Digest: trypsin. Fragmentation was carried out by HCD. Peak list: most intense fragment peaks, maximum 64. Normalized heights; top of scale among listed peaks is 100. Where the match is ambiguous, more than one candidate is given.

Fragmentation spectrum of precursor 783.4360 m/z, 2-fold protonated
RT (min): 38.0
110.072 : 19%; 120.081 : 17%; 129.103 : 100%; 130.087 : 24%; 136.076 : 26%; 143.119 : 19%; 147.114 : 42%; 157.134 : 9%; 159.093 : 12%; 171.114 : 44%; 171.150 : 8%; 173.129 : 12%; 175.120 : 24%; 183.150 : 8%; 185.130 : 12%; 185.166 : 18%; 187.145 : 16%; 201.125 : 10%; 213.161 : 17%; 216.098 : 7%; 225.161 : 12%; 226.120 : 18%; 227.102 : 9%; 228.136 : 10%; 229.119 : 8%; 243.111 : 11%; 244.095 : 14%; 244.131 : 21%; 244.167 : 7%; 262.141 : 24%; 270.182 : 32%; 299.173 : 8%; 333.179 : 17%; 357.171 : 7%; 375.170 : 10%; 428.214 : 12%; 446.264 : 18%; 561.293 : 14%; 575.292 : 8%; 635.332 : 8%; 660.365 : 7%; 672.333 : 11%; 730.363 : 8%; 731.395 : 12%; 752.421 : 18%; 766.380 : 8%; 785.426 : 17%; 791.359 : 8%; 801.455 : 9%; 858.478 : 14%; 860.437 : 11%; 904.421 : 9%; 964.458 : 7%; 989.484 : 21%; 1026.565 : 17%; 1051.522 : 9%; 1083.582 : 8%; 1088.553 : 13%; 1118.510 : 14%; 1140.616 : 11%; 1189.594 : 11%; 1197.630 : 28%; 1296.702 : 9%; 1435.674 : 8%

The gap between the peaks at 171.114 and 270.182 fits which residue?
Here the gap is 99.068, a match for valine (V) with its residue mass of 99.068.

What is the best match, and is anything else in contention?
VAVVGGGPAGGAAAEALAK (prob. 99%)

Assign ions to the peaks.
  129.10 y1-H2O
  130.09 y1-NH3
  143.12 a2
  147.11 y1
  171.11 b2
  201.13 y2-NH3
  226.12 int GPA
  270.18 b3
  801.46 y9
  858.48 y10
  1026.57 y12
  1083.58 y13
  1140.62 y14
  1197.63 y15
  1296.70 y16
Probably co-isolated: KDMTVEEAVDLADK (2+), giving b2 244.13, y2 262.14, y3 333.18, b3 375.17, y4 446.26, y5 561.29, b5 575.29, y6 660.37, y7 731.40, y8 860.44, y9 989.48, y10 1088.55, b10 1118.51, y13 1435.67